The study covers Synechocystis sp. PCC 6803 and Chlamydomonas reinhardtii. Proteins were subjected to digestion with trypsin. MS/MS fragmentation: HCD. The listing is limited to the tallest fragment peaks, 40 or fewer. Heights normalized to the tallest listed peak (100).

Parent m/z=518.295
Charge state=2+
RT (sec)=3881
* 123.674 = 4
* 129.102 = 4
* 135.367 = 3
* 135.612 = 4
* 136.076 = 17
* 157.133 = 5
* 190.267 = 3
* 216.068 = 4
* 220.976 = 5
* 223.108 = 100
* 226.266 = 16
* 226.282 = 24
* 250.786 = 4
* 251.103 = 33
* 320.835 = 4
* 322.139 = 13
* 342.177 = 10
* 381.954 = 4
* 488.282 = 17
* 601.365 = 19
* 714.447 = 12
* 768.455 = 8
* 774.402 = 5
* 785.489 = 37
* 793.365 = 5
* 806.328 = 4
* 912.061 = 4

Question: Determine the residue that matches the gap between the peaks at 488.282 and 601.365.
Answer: With a residue mass of 113.084, leucine or isoleucine (L/I) matches the gap of 113.083.

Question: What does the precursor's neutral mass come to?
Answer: (m/z − 1.00728) × 2 = 1034.575 Da.

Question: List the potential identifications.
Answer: SYALINNLK (0.99)

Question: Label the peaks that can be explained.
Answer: 129.10 y1-H2O, 136.08 immonium Y, 223.11 a2, 251.10 b2, 322.14 b3, 342.18 internal INN, 488.28 y4, 601.37 y5, 714.45 y6, 768.46 y7-NH3, 785.49 y7

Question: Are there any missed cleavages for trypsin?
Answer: No missed sites.

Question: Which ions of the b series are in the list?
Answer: b2 and b3.